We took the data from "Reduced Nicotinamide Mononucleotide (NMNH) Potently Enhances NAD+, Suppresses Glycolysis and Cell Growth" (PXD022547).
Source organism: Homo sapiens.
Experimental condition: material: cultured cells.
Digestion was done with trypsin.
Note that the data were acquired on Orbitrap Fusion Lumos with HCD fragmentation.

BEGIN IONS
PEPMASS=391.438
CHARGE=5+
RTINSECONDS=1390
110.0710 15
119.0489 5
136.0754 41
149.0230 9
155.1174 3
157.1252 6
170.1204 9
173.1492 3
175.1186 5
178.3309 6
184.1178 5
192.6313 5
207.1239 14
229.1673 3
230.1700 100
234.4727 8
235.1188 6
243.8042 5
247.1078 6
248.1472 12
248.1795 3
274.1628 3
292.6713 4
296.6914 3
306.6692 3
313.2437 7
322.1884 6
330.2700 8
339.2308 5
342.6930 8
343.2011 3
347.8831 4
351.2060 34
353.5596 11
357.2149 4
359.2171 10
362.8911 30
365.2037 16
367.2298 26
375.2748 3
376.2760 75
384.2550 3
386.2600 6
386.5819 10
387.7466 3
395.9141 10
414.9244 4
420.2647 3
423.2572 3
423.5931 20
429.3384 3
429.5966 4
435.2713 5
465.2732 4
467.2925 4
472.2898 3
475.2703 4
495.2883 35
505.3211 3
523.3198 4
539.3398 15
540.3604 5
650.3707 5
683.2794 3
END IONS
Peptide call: [TMT6plex]-HQPHK[TMT6plex]VTQYK[TMT6plex]
Certainty: very strong
Modifications: a TMT 6/10/11-plex tag on the N-terminus, a TMT 6/10/11-plex tag on K5 and a TMT 6/10/11-plex tag on K10 | Molecular formula: C81[13C]12H148N21[15N]3O21 | Intensity explained: 61% | Bond coverage: 8 of 9 | Residues whose order the peaks leave open: P3-H4
Identified fragments:
ion	m/z
cleaved tag	230.1700
y1	376.2760
immonium Y	136.0754
b2	495.2883
b5^3	362.8911
b1	367.2298
b4^2	365.2037
immonium H	110.0710
y2	539.3398
internal PH-CO	207.1239
b2^2	248.1472
b6^3	395.9141
internal PH	235.1188
b4^3	243.8042
y3-NH3	650.3707
b1^2	184.1178
a1	339.2308
b7^3	429.5966
a2	467.2925